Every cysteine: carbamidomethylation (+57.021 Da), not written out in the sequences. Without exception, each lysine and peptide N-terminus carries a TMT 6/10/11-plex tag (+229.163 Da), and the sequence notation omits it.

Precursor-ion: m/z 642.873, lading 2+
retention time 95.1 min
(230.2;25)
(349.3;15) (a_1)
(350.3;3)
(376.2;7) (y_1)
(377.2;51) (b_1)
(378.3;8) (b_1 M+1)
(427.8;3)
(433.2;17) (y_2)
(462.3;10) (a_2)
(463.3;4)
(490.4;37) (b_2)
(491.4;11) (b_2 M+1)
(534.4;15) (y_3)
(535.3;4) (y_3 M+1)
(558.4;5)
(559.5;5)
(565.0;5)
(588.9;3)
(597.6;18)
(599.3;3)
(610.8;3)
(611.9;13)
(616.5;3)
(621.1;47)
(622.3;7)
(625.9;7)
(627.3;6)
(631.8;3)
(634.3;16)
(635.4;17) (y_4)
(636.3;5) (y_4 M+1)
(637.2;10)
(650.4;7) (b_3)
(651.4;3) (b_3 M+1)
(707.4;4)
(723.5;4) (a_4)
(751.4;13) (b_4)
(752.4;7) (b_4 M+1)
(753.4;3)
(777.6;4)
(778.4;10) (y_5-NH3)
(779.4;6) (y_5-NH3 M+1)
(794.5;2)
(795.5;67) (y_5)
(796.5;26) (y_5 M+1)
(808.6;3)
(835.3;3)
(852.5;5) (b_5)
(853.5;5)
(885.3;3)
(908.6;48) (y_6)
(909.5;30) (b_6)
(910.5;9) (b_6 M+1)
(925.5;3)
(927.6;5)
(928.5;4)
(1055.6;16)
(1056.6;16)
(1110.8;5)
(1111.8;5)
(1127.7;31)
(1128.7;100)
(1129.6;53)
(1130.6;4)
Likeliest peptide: FICTTGK
Reliability: 0.99
Modified residues: only the fixed ones
Chemical formula: C52[13C]8H99N11[15N]2O15S
Monoisotopic mass: 1283.7313 Da
Cleavages seen: 6 of 6
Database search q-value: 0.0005
Source protein: Green fluorescent protein (GFP, P42212)
Protein positions: 46-52
Species: Aequorea victoria
Order taken from the database: none

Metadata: The sample comes from Homo sapiens. The digest was prepared with trypsin. Measured on Orbitrap Fusion (CID). Fragment m/z values are accurate only to about 0.5.